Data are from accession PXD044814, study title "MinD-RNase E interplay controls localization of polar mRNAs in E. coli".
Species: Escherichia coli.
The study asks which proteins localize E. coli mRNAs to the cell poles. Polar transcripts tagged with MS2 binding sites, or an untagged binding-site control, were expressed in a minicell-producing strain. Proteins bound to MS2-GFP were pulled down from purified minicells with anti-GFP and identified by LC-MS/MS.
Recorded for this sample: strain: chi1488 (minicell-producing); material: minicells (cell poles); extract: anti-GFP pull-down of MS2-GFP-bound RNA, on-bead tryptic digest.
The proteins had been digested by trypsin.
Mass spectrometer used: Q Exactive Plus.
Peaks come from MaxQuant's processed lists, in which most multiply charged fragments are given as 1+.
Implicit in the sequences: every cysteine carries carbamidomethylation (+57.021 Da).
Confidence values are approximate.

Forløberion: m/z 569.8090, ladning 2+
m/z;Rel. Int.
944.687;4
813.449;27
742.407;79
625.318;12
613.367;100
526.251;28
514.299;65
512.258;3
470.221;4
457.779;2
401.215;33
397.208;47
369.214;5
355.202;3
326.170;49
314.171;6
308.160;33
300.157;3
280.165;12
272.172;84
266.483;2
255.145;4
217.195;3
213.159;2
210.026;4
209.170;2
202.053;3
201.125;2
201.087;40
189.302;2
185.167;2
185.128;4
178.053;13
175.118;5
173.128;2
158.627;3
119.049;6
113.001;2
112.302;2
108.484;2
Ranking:
1) (-17.03)-QTLAEVIEPR (0.99)
Modifications: cyclisation to pyroglutamate on the N-terminus; Chemical formula: C50H83N13O17; Calculated monoisotopic mass: 1137.6030 Da; Precursor mass error: +0.4 ppm; Cleavages seen: 7 of 9; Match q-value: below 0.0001; Protein: Cell division protein FtsA (ftsA, P0ABH2); Protein's organism: Escherichia coli; Neutral mass: 1137.603 Da; Residues the ladder does not order: Q1-L3
Labelled peaks:
mz,ion
613.367,y5
272.172,y2
742.407,y6
514.299,y4
326.170,b3
397.208,b4
201.087,AE internal
401.215,y3
308.160,b3-18
526.251,b5
813.449,y7
625.318,b6
314.171,LAE internal
369.214,a4
175.118,y1
255.145,y2-17
185.128,LA internal
300.157,AEV internal
213.159,VI internal